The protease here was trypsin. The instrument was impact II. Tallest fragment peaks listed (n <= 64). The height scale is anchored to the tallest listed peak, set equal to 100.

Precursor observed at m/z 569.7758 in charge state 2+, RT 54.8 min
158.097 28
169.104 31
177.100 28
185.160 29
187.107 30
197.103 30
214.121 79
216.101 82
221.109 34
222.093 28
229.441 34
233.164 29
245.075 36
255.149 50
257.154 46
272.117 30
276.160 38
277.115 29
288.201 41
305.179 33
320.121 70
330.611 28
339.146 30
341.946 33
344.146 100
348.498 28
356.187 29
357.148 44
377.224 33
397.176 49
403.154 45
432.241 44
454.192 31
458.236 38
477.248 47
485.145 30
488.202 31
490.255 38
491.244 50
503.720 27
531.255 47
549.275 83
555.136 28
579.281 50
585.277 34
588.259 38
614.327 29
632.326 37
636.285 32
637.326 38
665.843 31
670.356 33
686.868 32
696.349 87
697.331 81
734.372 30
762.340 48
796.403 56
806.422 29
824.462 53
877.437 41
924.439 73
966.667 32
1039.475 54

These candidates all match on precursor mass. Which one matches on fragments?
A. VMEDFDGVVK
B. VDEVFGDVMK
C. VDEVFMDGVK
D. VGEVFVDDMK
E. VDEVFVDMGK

Candidate B: VDEVFGDVMK. Matched b and y ions per candidate: 1 for A, 7 for B, 5 for C, 1 for D and 5 for E.

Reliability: almost certain
Matched peaks: 187.107 -> a2+ | 344.146 -> b3+ | 377.224 -> y3+ | 531.255 -> y5-H2O+ | 549.275 -> y5+ | 696.349 -> y6+ | 762.340 -> b7+ | 924.439 -> y8+ | 1039.475 -> y9+